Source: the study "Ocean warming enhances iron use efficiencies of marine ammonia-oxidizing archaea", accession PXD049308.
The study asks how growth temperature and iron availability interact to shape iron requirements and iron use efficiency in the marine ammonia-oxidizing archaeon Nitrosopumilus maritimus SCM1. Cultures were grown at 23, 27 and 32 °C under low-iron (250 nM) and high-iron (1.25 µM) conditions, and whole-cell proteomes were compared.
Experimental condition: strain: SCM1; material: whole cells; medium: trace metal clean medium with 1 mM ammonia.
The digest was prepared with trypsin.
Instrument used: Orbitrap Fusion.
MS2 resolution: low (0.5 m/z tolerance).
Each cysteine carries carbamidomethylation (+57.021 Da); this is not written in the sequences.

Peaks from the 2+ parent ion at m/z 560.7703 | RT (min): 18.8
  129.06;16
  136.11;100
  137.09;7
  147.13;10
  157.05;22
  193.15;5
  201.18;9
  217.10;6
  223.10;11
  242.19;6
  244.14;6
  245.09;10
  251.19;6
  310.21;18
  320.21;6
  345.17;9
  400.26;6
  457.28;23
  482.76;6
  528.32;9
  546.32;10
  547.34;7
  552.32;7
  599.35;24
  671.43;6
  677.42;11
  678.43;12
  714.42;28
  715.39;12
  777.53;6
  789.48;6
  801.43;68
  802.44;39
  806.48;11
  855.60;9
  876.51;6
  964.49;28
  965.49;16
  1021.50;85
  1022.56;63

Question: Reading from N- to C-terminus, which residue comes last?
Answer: Lysine, symbol K.

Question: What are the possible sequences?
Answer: VGYSDAAFYK
Conf.: 99%
Alternative assignments: none

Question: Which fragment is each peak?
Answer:
129.06: a2 or y1-H2O
136.11: immonium Y
147.13: y1
157.05: b2
310.21: y2
320.21: b3
457.28: y3
482.76: y8^2
528.32: y4
599.35: y5
714.42: y6
715.39: y6+i
801.43: y7
802.44: y7+i
964.49: y8
965.49: y8+i
1021.50: y9
1022.56: y9+i

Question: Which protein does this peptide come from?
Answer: protein-synthesizing GTPase (Nmar_0072, A9A111), residues 60 to 69.

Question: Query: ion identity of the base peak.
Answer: The peak at m/z 136.11 is the ion immonium Y, which here means the immonium ion of tyrosine.

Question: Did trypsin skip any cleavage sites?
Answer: No.